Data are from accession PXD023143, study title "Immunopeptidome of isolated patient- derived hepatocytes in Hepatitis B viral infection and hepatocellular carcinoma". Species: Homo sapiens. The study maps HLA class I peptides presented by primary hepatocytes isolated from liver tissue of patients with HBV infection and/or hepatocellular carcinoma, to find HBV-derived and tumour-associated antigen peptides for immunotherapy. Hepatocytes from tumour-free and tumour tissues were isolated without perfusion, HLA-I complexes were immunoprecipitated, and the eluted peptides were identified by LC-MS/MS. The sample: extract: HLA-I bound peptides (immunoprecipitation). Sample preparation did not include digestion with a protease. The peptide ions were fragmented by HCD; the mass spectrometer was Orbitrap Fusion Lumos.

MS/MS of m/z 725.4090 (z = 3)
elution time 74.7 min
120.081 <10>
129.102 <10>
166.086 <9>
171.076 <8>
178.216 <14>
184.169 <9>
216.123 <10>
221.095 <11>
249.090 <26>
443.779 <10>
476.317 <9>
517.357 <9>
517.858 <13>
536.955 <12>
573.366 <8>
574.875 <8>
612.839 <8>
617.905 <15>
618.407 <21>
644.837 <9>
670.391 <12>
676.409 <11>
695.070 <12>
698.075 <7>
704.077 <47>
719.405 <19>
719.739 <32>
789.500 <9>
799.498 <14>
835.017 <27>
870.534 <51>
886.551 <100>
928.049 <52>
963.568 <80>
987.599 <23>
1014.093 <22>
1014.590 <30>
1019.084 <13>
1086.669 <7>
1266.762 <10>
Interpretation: M[+15.9949]TADAAKRLNVTPLARIVAF (99%)
Mods: oxidation on M1; Explained intensity: 74%; Backbone bonds with an ion: 12 of 19; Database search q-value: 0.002; Precursor neutral mass: 2173.205 Da
Fragment ions:
120.081 <10> immonium F
129.102 <10> unassigned
166.086 <9> y1
171.076 <8> unassigned
178.216 <14> unassigned
184.169 <9> unassigned
216.123 <10> unassigned
221.095 <11> a2
249.090 <26> b2
443.779 <10> y8++
476.317 <9> unassigned
517.357 <9> unassigned
517.858 <13> unassigned
536.955 <12> unassigned
573.366 <8> unassigned
574.875 <8> unassigned
612.839 <8> unassigned
617.905 <15> unassigned
618.407 <21> unassigned
644.837 <9> b12++
670.391 <12> unassigned
676.409 <11> y6
695.070 <12> unassigned
698.075 <7> unassigned
704.077 <47> p-CH4SO+++
719.405 <19> p-H2O+++
719.739 <32> p-NH3+++
789.500 <9> y7
799.498 <14> y14++
835.017 <27> y15++
870.534 <51> y16++
886.551 <100> y8
928.049 <52> y17++
963.568 <80> y18++
987.599 <23> y9
1014.093 <22> y19++
1014.590 <30> y19++ M+1
1019.084 <13> unassigned
1086.669 <7> y10
1266.762 <10> unassigned